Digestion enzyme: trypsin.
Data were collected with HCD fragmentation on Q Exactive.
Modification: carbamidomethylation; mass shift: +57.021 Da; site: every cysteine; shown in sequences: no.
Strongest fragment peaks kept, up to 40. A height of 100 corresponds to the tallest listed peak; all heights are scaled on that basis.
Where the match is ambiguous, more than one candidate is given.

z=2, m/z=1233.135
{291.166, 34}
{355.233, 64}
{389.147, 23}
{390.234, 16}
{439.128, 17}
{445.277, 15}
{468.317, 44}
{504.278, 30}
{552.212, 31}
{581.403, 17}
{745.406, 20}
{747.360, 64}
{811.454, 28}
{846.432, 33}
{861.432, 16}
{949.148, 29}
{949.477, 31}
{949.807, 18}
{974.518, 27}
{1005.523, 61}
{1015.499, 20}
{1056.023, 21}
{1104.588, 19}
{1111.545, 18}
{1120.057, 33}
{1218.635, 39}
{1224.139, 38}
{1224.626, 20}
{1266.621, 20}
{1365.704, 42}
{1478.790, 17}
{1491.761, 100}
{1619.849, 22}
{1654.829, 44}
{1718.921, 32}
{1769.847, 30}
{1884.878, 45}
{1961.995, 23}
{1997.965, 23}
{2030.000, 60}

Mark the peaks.
mz,ion
291.166,y3+ +GSK
390.234,y4+ +V
504.278,y5+ +N
747.360,y8+ +GAD
846.432,y9+ +V
1266.621,y12+ +CFI
1491.761,y14+ +PK
1654.829,y15+ +Y
1769.847,y16+ +D
1884.878,y17+ +D
1997.965,y18+ +L
1056.023,y19++ +L
1120.057,y20++ +Q
355.233,b3+ +IIQ
468.317,b4+ +L
581.403,b5+ +L
811.454,b7+ +DD
974.518,b8+ +Y
1619.849,b13+
1718.921,b14+ +V
1961.995,b17+ +GAD
1111.545,y20-NH3++
1224.139,parent-H2O++
1224.626,parent-NH3++
745.406,PKCFIV internal

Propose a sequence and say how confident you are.
1. IIQLLDDYPKCFIVGADNVGSK (0.90)

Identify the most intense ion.
That's y14+ at m/z 1491.761, in other words the last 14 residues (PKCFIVGADNVGSK), charge 1+.

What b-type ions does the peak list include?
b3, b4, b5, b7, b8, b13, b14 and b17.